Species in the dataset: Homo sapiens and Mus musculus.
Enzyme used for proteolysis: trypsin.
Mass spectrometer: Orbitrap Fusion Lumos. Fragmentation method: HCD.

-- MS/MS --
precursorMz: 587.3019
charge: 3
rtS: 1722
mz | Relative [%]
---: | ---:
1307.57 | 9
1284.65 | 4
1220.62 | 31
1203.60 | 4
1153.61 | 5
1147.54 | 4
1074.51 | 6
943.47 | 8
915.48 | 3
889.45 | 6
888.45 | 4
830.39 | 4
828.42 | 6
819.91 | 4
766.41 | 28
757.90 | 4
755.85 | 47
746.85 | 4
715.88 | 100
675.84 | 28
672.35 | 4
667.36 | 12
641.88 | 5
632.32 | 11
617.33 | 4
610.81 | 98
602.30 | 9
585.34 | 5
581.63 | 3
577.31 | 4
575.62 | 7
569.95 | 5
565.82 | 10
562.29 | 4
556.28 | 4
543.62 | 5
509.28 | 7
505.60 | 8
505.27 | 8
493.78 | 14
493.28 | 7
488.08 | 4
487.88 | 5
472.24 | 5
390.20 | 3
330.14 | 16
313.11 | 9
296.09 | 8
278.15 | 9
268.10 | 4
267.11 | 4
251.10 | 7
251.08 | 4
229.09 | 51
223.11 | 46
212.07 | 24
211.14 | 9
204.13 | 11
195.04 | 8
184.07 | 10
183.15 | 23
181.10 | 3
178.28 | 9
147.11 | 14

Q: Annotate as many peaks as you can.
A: 147.11 y1 +K, 278.15 y2 +M, 1220.62 y10, 610.81 y10++, 667.36 y11++ +I, 715.88 y12++ +P, 766.41 y13++ +T, 229.09 b2 +NN, 330.14 b3 +T, 943.47 y8-NH3, 472.24 y8-NH3++, 1203.60 y10-NH3, 602.30 y10-NH3++, 757.90 y13-NH3++, 212.07 b2-NH3, 313.11 b3-NH3, 581.63 precursor-NH3+++, 183.15 internal-PI-CO, 211.14 internal-PI

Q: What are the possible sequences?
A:
  NNTPIPYRNQGNLMK [99%]

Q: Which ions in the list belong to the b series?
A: b2 and b3.